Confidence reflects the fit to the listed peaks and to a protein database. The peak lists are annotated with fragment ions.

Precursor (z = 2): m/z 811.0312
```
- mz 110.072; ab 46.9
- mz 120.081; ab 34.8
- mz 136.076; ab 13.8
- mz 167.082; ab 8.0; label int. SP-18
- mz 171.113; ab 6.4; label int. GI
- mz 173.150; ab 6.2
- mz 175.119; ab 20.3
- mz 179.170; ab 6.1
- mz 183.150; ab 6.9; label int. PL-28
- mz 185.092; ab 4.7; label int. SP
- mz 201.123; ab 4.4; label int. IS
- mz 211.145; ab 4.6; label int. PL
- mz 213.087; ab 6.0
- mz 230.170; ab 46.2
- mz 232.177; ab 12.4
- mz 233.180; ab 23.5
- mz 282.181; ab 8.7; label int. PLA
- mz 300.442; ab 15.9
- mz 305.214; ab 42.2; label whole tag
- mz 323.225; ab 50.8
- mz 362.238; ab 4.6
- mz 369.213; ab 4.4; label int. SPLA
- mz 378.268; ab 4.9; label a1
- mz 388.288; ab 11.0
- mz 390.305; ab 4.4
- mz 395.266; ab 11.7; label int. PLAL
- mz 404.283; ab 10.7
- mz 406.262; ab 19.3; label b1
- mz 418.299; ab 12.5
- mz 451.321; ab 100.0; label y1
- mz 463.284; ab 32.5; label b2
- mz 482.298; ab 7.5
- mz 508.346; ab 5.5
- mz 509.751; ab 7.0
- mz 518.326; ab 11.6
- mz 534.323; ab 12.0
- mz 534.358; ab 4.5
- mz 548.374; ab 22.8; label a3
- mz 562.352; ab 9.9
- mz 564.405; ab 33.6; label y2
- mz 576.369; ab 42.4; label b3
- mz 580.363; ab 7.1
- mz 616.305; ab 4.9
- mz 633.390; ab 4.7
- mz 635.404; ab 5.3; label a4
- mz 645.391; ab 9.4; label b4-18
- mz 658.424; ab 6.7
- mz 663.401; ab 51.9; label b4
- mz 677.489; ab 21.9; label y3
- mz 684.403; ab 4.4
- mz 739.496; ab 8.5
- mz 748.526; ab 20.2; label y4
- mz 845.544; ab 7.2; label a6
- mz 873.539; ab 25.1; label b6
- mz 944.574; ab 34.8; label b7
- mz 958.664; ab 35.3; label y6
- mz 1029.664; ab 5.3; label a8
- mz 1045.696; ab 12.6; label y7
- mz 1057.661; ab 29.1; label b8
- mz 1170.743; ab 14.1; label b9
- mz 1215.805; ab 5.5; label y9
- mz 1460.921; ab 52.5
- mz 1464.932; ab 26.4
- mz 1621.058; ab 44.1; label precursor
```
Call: (tmtpro)-TGISPLALIK(tmtpro) 0.99
Theoretical neutral mass: 1620.0471 Da
Mass error: +0.4 ppm
Matched intensity: 58%
Cleavages seen: 8 of 9
Species: Homo sapiens

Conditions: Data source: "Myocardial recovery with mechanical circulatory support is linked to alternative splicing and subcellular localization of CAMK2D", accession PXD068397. organism=Homo sapiens. Heart tissue reduced/alkylated (TCEP, chloroacetamide), SP3 Lys-C/trypsin digestion, TiO2 then Fe-NTA phosphopeptide enrichment, TMTpro labelling, high-pH reversed-phase fractionation into 12 fractions, nanoLC C18 on Q Exactive HF-X, DDA top15 HCD. Digestion enzyme: trypsin. MS/MS acquired on Q Exactive HF-X. Where isotope peaks gave a fragment's charge, it was converted to its singly charged m/z.